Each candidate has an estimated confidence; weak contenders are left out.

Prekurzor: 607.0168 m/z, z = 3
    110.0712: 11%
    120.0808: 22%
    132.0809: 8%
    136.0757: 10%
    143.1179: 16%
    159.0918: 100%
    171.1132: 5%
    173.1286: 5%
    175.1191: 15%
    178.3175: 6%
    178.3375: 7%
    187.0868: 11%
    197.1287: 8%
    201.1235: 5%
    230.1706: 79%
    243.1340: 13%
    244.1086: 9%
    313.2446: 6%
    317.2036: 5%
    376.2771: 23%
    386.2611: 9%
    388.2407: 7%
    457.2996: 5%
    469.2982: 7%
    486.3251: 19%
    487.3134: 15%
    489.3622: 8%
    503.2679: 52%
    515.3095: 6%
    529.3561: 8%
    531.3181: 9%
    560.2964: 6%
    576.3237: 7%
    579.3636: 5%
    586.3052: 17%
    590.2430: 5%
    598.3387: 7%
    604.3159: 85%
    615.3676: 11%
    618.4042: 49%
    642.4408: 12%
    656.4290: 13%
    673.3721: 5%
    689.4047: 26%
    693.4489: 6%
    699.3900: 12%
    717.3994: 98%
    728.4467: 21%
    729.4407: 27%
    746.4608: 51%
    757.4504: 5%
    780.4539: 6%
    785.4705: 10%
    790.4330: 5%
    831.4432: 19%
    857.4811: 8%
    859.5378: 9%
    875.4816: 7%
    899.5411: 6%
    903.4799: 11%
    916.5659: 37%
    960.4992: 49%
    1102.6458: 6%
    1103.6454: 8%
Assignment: [TMT6plex]-SADTLWGIQK[TMT6plex]EL (confident, 99%)
PTMs: a TMT 6/10/11-plex tag on the N-terminus and a TMT 6/10/11-plex tag on K10
Elemental formula: C77[13C]8H137N17[15N]2O24
Intensity explained: 73%
Backbone bonds with an ion: 9 of 11
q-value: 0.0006
From protein: L-lactate dehydrogenase A chain (LDHA, P00338)
Residues: 319-330
Protein's organism: Homo sapiens
Observed mass: 1818.029 Da
Stretches of unproven order: K10-L12
Ion assignments:
ion	m/z
y3	618.4042
y4	746.4608
y6	916.5659
y7	1102.6458
b1	317.2036
b2	388.2407
b3	503.2679
b4	604.3159
b5	717.3994
b6	903.4799
b7	960.4992
y2-H2O	243.1340
y4-H2O	728.4467
y4-NH3	729.4407
y6-NH3	899.5411
b4-H2O	586.3052
b5-H2O	699.3900
a4	576.3237
a5	689.4047
a6	875.4816
GI-CO internal	143.1179
GI internal	171.1132
WG internal	244.1086
QK[TMT6plex] internal	486.3251
QK[TMT6plex]E internal	615.3676
GIQK[TMT6plex] internal	656.4290
immonium W	159.0918
intact tag	230.1706
y7 isotope	1103.6454

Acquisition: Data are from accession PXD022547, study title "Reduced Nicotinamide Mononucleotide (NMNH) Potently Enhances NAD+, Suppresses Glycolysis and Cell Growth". Source organism: Homo sapiens. Conditions of this sample: material: cultured cells. The peptides result from digestion with trypsin. Tandem mass spectra were obtained on Orbitrap Fusion Lumos by means of HCD fragmentation.